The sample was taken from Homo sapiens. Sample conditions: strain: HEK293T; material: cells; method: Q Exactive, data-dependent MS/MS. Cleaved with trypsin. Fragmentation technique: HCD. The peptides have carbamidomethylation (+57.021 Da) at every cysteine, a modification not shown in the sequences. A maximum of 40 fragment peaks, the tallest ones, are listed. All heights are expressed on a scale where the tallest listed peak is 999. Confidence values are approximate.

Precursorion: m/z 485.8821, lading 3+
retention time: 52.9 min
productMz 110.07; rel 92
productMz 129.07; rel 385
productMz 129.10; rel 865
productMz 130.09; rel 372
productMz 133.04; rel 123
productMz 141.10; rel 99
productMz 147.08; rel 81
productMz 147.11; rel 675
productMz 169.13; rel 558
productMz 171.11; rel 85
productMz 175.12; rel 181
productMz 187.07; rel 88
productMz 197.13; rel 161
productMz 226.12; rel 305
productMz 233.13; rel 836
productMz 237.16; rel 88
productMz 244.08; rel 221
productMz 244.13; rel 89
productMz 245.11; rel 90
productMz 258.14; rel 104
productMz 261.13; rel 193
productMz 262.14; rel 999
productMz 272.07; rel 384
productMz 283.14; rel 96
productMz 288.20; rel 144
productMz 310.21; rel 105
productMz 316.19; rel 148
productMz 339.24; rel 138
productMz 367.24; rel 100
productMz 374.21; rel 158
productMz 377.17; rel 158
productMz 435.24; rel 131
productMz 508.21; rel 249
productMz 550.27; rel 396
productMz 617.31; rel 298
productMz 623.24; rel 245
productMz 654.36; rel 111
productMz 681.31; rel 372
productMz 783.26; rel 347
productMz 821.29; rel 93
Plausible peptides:
1. M(ox)LLGNKCDMDDK (99%)
PTMs: oxidation on M1
Molecular formula: C57H98N16O22S3
Calculated mass: 1454.6204 Da
Share of listed intensity explained: 56%
Bond coverage: 8 of 11
Protein: Ras-related protein Rab-10 (RAB10, P61026)
Species: Homo sapiens
Observed mass: 1454.624 Da
Order taken from the database: M1-L2, G4-K6
Annotation: 129.10 is y(1)-H2O, 130.09 is y(1)-NH3, 133.04 is immonium C(cam), 147.11 is y(1), 171.11 is internal LG, 197.13 is b(2)-CH4SO, 233.13 is a(2), 244.13 is y(2)-H2O, 245.11 is y(2)-NH3, 261.13 is b(2), 262.14 is y(2), 310.21 is b(3)-CH4SO, 367.24 is b(4)-CH4SO, 374.21 is b(3), 377.17 is y(3), 508.21 is y(4), 623.24 is y(5), 783.26 is y(6)